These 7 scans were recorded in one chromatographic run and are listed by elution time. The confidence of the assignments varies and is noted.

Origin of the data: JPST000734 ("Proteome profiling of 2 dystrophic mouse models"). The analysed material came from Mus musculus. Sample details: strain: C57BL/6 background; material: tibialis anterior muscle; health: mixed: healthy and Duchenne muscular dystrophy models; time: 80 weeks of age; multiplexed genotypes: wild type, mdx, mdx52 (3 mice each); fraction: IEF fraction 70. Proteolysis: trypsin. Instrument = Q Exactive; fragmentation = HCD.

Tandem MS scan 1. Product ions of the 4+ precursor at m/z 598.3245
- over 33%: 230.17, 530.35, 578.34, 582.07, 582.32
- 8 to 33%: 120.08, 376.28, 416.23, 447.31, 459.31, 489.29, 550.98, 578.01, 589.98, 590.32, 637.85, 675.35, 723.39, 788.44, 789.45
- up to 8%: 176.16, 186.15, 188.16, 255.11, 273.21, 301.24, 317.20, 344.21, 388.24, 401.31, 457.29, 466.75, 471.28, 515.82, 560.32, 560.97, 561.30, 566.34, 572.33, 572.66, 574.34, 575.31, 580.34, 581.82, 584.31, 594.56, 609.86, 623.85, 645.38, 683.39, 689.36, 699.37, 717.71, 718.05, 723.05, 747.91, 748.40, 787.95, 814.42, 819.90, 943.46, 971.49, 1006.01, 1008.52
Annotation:
y1	376.28
y2	447.31
b1	317.20
b2	388.24
b3	489.29
b4	560.32
b5	675.35
b6^2	416.23
b11^3	560.97
y3-CH4SO	530.35
y4-CH4SO	645.38
b3-H2O	471.28
precursor-CH4SO^4	582.07
F immonium	120.08
intact tag	230.17
precursor-CH4SO^4 M+1	582.32
ID: [+229.1629]-SATADREFSK[+229.1629]EDM[+15.9949]AK[+229.1629] at M+1
Est. probability: 0.99
Other candidates: n/a
Elemental formula: C93[13C]12H172N23[15N]3O34S
Monoisotopic mass: 2388.2564 Da
Matched intensity: 42%

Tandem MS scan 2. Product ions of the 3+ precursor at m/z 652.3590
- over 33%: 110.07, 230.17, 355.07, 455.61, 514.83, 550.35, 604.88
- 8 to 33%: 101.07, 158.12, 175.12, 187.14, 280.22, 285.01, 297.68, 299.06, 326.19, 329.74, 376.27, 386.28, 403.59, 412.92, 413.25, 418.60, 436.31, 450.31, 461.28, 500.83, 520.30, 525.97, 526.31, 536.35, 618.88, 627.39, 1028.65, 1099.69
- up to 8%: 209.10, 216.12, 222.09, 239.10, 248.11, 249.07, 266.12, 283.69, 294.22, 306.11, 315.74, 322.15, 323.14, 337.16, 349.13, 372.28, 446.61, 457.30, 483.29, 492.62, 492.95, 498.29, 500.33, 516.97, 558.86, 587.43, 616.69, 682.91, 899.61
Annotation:
y2	249.07
b1	587.43
b1^2	294.22
b2^2	329.74
b3^2	386.28
b4	899.61
b4^2	450.31
b5	1028.65
b5^2	514.83
b6	1099.69
b6^2	550.35
b7^2	618.88
b8^2	682.91
internal AH	209.10
internal HQ	266.12
internal AHQ	337.16
Q immonium	101.07
H immonium	110.07
intact tag	230.17
ID: [+229.1629]-K[+229.1629]ALQEAHQQTLDD
Est. probability: 0.99
Other candidates: n/a
Elemental formula: C78[13C]8H141N21[15N]2O28
Monoisotopic mass: 1954.0525 Da
Matched intensity: 50%
Peptide ends: one end was not made by the enzyme

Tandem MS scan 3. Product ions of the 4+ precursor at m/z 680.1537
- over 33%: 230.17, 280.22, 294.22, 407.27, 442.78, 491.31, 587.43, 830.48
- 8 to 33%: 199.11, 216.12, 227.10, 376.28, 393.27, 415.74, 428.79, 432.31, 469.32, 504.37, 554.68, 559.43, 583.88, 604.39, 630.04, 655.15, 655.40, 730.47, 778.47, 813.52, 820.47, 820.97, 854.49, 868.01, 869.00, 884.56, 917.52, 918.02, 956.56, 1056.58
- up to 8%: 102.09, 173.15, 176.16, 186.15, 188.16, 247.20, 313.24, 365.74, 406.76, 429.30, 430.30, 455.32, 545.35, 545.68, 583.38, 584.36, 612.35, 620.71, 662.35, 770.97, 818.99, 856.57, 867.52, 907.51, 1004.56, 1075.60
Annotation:
y1	376.28
y2	604.39
y4	830.48
y4^2	415.74
y6	1056.58
y9^2	820.47
y10^2	869.00
y11^2	917.52
b1	587.43
b1^2	294.22
b3	813.52
b3^2	407.27
b4	884.56
b4^2	442.78
b5^2	491.31
b9^3	554.68
b11^3	630.04
a1	559.43
a4	856.57
internal PE-CO	199.11
internal PE	227.10
internal PK[+229.1629]	455.32
internal PK[+229.1629]E	584.36
internal PPPK[+229.1629]E	778.47
internal PPK[+229.1629]EPE	907.51
intact tag	230.17
y9^2 M+1	820.97
y11^2 M+1	918.02
ID: [+229.1629]-K[+229.1629]PEAPPPK[+229.1629]EPEPEK[+100.0160]K[+229.1629]
Est. probability: 0.85
Other candidates: n/a
Elemental formula: C113[13C]16H209N23[15N]4O35
Monoisotopic mass: 2716.5823 Da
Matched intensity: 64%

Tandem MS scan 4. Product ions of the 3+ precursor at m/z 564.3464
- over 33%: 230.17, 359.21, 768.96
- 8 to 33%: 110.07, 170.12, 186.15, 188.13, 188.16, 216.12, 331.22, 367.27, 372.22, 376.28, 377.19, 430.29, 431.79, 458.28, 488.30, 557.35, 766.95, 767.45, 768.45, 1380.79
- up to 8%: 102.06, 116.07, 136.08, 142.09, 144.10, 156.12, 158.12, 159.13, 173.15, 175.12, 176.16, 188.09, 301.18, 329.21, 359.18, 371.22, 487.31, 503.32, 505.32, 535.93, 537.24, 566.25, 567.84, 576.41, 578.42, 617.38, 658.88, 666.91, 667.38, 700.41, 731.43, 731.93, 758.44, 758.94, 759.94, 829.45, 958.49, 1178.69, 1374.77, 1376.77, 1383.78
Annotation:
y1	376.28
y2^2	367.27
y3^2	431.79
y5^2	567.84
y6^2	617.38
y7^2	666.91
b1	359.21
b2	458.28
b3	557.35
b4	700.41
b5	829.45
b6	958.49
y4-H2O^2	487.31
a1	331.22
a2	430.29
E immonium	102.06
intact tag	230.17
ID: [+229.1629]-EVVE[+14.0157]EEK[+229.1629]K[+229.1629]
Est. probability: 0.75
Other candidates: [+229.1629]-EVVEE[+14.0157]EK[+229.1629]K[+229.1629] (prob. 0.10)

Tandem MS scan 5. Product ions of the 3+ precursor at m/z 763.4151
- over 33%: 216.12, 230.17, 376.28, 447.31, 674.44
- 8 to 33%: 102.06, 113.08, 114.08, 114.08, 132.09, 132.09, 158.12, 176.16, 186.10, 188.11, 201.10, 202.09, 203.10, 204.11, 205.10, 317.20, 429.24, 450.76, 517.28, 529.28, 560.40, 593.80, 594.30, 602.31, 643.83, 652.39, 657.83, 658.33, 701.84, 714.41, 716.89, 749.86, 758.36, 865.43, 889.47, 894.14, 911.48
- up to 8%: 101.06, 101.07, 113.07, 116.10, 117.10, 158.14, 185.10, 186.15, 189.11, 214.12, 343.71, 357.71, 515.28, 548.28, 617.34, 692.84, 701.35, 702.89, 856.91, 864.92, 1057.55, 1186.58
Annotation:
y1	376.28
y2	447.31
y3	560.40
y4	674.44
b4	714.41
b4^2	357.71
b5^2	429.24
b7	1057.55
b7^2	529.28
b8	1186.58
b8^2	593.80
b9^2	657.83
b10^2	701.35
b11^2	758.36
b13^2	864.92
b6-NH3	911.48
b11-NH3^2	749.86
Q immonium	101.07
intact tag	230.17
b8^2 M+1	594.30
b9^2 M+1	658.33
b13^2 M+1	865.43
ID: [+229.1629]-RQAEE[+14.0157]AEEQSNVNLAK[+229.1629]
Est. probability: 0.90
Other candidates: n/a
Elemental formula: C90[13C]8H164N26[15N]2O34
Monoisotopic mass: 2287.2174 Da
Matched intensity: 53%

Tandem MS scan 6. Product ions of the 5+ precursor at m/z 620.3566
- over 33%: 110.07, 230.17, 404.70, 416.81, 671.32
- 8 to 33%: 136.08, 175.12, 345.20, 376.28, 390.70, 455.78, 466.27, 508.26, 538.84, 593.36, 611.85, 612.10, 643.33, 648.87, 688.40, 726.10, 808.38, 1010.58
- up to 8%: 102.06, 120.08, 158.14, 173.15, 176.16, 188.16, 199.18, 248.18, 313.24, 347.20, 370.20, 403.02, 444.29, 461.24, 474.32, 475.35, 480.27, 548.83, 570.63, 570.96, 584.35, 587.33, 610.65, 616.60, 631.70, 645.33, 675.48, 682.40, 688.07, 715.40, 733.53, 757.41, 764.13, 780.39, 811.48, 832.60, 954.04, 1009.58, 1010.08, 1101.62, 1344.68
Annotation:
y1	376.28
y2	733.53
y3	832.60
y3^2	416.81
y4^2	474.32
y5^2	538.84
y8^2	682.40
y10^3	593.36
y11^3	631.70
y13^3	688.40
y14^3	726.10
b1	345.20
b2	508.26
b3	671.32
b4	808.38
b4^2	404.70
b5^2	461.24
a2	480.27
a3	643.33
a4	780.39
E immonium	102.06
H immonium	110.07
Y immonium	136.08
intact tag	230.17
ID: [+229.1629]-DYYHILGIDK[+229.1629]GATDEDVK[+229.1629]K[+229.1629] at M+1
Est. probability: 0.99
Other candidates: n/a
Elemental formula: C129[13C]16H230N28[15N]4O41
Monoisotopic mass: 3095.7314 Da
Matched intensity: 70%

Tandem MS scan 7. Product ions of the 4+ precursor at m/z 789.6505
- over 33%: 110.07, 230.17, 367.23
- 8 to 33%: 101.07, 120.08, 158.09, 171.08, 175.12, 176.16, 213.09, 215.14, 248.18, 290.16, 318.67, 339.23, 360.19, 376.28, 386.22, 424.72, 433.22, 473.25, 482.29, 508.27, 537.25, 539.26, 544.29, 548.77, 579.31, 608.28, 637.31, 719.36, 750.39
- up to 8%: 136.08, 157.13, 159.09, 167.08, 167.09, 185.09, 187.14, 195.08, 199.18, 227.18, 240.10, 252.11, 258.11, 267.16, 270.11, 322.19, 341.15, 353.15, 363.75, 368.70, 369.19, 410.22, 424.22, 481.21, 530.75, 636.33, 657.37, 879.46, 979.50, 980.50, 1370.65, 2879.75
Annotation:
y1	175.12
y2	322.19
y3	508.27
y4	637.31
y5	750.39
y7	979.50
b1	367.23
b3	579.31
b3^2	290.16
b4	636.33
b4^2	318.67
b5^2	369.19
b6^2	433.22
y1-NH3	158.09
b5-H2O	719.36
b5-H2O^2	360.19
b6-H2O^2	424.22
b8-H2O^2	539.26
a1	339.23
internal PN[+0.9840]-CO	185.09
internal TI-CO	187.14
internal IL-CO	199.18
internal PN[+0.9840]	213.09
internal TI	215.14
internal IL	227.18
internal QE-H2O	240.10
internal NH	252.11
internal QE	258.11
internal PN[+0.9840]G	270.11
Q immonium	101.07
H immonium	110.07
F immonium	120.08
W immonium	159.09
intact tag	230.17
y7 M+1	980.50
ID: [+229.1629]-HPN[+0.9840]GTQETILLNHTFNETQIEWFR
Est. probability: 0.90
Other candidates: n/a
Elemental formula: C139[13C]4H212N37[15N]O43
Monoisotopic mass: 3154.5675 Da
Matched intensity: 67%